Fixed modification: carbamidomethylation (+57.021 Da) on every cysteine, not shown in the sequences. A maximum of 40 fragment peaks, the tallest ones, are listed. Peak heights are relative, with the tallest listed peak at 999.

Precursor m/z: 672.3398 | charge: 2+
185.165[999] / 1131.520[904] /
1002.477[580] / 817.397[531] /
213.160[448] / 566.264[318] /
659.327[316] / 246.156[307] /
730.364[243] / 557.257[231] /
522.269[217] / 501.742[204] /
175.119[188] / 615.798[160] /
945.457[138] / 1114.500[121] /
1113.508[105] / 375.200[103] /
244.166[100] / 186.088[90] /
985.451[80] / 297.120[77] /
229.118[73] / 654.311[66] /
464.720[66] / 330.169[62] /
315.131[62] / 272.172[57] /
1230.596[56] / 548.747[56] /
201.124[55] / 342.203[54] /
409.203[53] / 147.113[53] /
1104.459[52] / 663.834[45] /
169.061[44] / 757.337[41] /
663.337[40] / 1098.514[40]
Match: IVEGQSAHFEAR
Probability correct: 0.50
Other candidates: LVEGQSAHFEAR - 0.50
Measured neutral mass: 1342.665 Da
Marked peaks, assuming the first: {"175.119": "y(1)", "185.165": "a(2)", "186.088": "internal-GQ", "201.124": "internal-VE-CO", "213.160": "b(2)", "229.118": "internal-VE", "246.156": "y(2)", "297.120": "internal-EGQ-H2O", "315.131": "internal-EGQ", "342.203": "b(3)", "375.200": "y(3)", "409.203": "y(7)²⁺", "464.720": "y(8)-NH3²⁺", "501.742": "y(9)²⁺", "522.269": "y(4)", "557.257": "y(10)-H2O²⁺", "566.264": "y(10)²⁺", "615.798": "y(11)²⁺", "659.327": "y(5)", "663.337": "prec-H2O²⁺", "663.834": "prec-NH3²⁺", "730.364": "y(6)", "817.397": "y(7)", "945.457": "y(8)", "985.451": "y(9)-NH3", "1002.477": "y(9)", "1098.514": "b(10)", "1113.508": "y(10)-H2O", "1114.500": "y(10)-NH3", "1131.520": "y(10)", "1230.596": "y(11)"}

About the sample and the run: Organism: Bombyx mori. Conditions of this sample: material: whole animal; time: pupa, day 3 post-pupation; stage: pupa. enzyme=trypsin. Recorded with HCD fragmentation (instrument: Orbitrap Exploris 480).